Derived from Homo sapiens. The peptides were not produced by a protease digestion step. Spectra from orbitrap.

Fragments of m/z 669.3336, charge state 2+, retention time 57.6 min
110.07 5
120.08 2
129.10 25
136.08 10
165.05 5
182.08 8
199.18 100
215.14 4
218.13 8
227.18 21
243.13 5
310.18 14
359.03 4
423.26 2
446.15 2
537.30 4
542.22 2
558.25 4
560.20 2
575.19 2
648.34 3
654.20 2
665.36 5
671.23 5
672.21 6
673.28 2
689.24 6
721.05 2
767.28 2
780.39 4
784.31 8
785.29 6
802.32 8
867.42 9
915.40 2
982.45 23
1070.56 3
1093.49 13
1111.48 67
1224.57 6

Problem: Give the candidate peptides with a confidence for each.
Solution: LIEDSDQNLKY
How sure: 99%
Could also be: none

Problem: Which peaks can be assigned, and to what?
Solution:
Y immonium	136.08
y_1	182.08
a_2	199.18
int IE-28	215.14
b_2	227.18
int IE	243.13
y_2	310.18
y_3	423.26
int DSDQ	446.15
y_4	537.30
y_5-17	648.34
y_5	665.36
y_6	780.39
y_7	867.42
b_8	915.40
y_8	982.45
y_9-18	1093.49
y_9	1111.48
y_10	1224.57